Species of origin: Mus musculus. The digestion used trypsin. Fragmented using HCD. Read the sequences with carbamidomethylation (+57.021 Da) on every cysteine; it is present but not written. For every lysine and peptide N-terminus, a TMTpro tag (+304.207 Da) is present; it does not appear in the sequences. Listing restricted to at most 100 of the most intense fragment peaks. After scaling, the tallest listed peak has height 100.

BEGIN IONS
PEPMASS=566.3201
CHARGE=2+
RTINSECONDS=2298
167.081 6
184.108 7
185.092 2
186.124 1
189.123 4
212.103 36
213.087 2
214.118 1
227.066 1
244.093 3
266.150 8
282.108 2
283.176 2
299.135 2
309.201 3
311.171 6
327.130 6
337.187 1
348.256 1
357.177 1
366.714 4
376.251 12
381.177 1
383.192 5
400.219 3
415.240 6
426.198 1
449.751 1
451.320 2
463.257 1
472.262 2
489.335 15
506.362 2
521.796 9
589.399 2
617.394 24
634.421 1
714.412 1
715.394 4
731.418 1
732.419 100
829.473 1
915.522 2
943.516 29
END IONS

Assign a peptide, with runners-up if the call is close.
ALQDPNVA (0.99)

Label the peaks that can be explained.
184.108 internal-PN-CO
185.092 internal-DP-CO
186.124 internal-NV-CO
189.123 y2
212.103 internal-PN
213.087 internal-DP
214.118 internal-NV
244.093 internal-QD
311.171 internal-PNV
327.130 internal-DPN
348.256 a1
357.177 internal-LQD
376.251 b1
383.192 y4-NH3
400.219 y4
426.198 internal-DPNV
489.335 b2
589.399 a3
617.394 b3
714.412 b4-H2O
715.394 b4-NH3
732.419 b4
829.473 b5
915.522 a6
943.516 b6

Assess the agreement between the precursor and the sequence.
Referenced to the computed m/z of 566.3201, the error is 0.0 ppm.

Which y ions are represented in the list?
y2 and y4.

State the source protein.
Ornithine aminotransferase, mitochondrial (Oat, P29758), residues 218 to 225.

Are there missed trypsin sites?
Zero.